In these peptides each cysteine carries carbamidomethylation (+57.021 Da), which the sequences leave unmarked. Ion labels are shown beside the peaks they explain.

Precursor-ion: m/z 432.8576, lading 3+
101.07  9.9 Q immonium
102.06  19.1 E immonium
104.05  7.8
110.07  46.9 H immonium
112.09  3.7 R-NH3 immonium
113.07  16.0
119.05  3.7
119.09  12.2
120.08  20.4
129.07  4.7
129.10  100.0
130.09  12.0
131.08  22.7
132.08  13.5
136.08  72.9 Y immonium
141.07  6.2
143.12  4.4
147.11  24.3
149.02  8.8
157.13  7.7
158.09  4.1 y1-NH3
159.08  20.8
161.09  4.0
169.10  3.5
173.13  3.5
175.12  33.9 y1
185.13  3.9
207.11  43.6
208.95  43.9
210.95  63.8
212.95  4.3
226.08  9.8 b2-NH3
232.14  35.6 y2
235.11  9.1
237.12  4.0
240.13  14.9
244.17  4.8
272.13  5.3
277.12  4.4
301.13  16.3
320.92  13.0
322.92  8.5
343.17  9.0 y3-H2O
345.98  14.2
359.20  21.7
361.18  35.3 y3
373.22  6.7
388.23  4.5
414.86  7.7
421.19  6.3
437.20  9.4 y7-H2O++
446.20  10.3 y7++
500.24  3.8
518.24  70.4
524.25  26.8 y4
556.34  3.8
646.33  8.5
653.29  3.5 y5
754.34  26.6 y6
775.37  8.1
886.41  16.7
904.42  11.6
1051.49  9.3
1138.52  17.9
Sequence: NQYHTEYEGR (confident, 99%)
Mods: none
Cleavages seen: 7 of 9
Source protein: Uncharacterized protein (Tb11.01.6790, Q381S1)
Protein positions: 412-421
Precursor neutral mass: 1295.551 Da
Order taken from the database: N1-Y3

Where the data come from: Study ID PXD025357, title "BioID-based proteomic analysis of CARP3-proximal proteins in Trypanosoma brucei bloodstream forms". Sample species: Trypanosoma brucei. The sample: material: cells; time: bloodstream form. Cleaved with trypsin. Acquisition was done on Q Exactive. Fragment peaks have been charge-reduced to 1+ wherever their charge could be determined.